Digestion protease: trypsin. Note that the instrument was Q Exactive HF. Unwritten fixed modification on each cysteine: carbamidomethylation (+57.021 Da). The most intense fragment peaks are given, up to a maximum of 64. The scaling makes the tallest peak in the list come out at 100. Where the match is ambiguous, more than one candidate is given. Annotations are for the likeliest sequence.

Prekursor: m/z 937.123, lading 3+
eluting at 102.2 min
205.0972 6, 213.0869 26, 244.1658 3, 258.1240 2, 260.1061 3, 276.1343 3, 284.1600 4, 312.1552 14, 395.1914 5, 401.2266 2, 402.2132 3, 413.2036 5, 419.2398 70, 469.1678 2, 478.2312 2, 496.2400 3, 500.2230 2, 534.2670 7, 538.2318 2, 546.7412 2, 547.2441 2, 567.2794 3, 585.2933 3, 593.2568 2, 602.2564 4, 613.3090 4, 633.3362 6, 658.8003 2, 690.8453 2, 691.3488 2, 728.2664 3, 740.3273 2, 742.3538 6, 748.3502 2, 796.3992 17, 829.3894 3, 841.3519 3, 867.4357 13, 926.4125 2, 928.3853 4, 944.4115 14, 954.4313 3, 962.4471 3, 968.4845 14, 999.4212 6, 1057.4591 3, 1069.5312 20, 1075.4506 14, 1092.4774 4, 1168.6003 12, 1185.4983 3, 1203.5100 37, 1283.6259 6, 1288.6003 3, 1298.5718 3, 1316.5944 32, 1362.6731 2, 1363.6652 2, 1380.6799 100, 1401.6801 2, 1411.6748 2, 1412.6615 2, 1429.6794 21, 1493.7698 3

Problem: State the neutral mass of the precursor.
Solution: Mass (neutral) 2808.347 Da, computed as (m/z − 1.00728) × 3.

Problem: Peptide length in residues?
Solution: A total of 25 residues.

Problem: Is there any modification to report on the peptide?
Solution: None to report.

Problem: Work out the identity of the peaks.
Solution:
419.2398  y3 +PFR
534.2670  y4 +D
633.3362  y5 +V
796.3992  y6 +Y
867.4357  y7 +A
968.4845  y8 +T
1069.5312  y9 +T
1168.6003  y10 +V
1283.6259  y11 +D
1380.6799  y12 +P
690.8453  y12(2+)
1493.7698  y13 +I
205.0972  b2 +GF
276.1343  b3 +A
613.3090  b6 +SIH
742.3538  b7 +E
829.3894  b8 +S
944.4115  b9 +D
1075.4506  b10 +M
538.2318  b10(2+)
1203.5100  b11 +Q
602.2564  b11(2+)
1316.5944  b12 +L
658.8003  b12(2+)
1429.6794  b13 +I
401.2266  y3-H2O
402.2132  y3-NH3
1362.6731  y12-H2O
1363.6652  y12-NH3
258.1240  b3-H2O
1185.4983  b11-H2O
593.2568  b11-H2O(2+)
1411.6748  b13-H2O
1412.6615  b13-NH3
1288.6003  a12
1401.6801  a13
213.0869  int. PD
260.1061  int. MQ
312.1552  int. PDV
413.2036  int. PDVT
469.1678  int. HESD
691.3488  y12(2+) isotope

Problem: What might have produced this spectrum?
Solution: GFASIHESDMQLIPDVTTAYVDPFR (secure, 99%)